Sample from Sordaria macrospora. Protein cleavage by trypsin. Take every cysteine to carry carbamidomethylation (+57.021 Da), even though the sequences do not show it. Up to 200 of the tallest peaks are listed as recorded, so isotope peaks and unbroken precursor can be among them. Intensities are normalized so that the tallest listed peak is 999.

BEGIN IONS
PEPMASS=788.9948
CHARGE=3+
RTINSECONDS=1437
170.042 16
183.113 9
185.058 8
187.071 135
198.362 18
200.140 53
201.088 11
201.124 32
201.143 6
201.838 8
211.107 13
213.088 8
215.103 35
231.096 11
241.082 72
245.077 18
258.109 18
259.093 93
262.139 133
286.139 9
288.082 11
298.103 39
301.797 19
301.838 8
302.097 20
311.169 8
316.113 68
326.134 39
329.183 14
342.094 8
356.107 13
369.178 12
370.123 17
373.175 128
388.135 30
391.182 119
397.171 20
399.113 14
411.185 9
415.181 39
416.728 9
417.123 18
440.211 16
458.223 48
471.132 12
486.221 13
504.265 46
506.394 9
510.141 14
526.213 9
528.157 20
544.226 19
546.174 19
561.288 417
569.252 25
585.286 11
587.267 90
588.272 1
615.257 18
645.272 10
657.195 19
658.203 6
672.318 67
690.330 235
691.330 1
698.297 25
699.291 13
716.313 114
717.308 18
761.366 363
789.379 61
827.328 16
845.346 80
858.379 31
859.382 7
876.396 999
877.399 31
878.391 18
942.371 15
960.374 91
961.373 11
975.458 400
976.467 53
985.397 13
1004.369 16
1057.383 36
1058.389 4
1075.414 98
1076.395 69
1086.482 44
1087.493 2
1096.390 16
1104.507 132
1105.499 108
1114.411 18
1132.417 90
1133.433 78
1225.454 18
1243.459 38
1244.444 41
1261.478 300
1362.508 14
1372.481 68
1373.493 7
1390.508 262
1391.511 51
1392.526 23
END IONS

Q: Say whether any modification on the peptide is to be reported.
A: No modifications to list.

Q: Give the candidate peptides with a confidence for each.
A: AKEEEEEDDGEEVDAEGIEDK
Match confidence: confident

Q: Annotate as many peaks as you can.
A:
mz,ion
262.139,y2
391.182,y3
504.265,y4
561.288,y5
690.330,y6
761.366,y7
876.396,y8
975.458,y9
1104.507,y10
200.140,b2
329.183,b3
458.223,b4
587.267,b5
716.313,b6
845.346,b7
960.374,b8
1075.414,b9
1132.417,b10
1261.478,b11
1390.508,b12
373.175,y3-H2O
672.318,y6-H2O
858.379,y8-H2O
1086.482,y10-H2O
183.113,b2-NH3
311.169,b3-H2O
440.211,b4-H2O
569.252,b5-H2O
698.297,b6-H2O
699.291,b6-NH3
942.371,b8-H2O
1057.383,b9-H2O
1114.411,b10-H2O
1243.459,b11-H2O
1244.444,b11-NH3
1362.508,a12
187.071,internal-GE
201.088,internal-AE
215.103,internal-VD
231.096,internal-EE-CO
241.082,internal-EE-H2O
245.077,internal-ED
258.109,internal-AEG
259.093,internal-EE
286.139,internal-VDA
288.082,internal-DDG
298.103,internal-GEE-H2O
302.097,internal-DGE
316.113,internal-GEE
370.123,internal-EEE-H2O
388.135,internal-EEE
415.181,internal-GEEV
417.123,internal-EDDG
201.143,b2 13C
588.272,b5 13C
691.330,y6 13C
859.382,y8-H2O 13C
877.399,y8 13C
961.373,b8 13C
976.467,y9 13C
1058.389,b9-H2O 13C
1087.493,y10-H2O 13C
1391.511,b12 13C
1392.526,b12 13C2

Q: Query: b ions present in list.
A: b2, b3, b4, b5, b6, b7, b8, b9, b10, b11 and b12.

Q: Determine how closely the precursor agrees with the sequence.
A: Calc. m/z 788.9944, error +0.6 ppm.

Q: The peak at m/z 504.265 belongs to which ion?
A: The ion at m/z 504.265 is y4, corresponding to the last 4 residues (IEDK), charge 1+.

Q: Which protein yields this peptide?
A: Nascent polypeptide-associated complex subunit alpha (SMACR_01320, A0A8S8ZSP6), residues 144 to 164.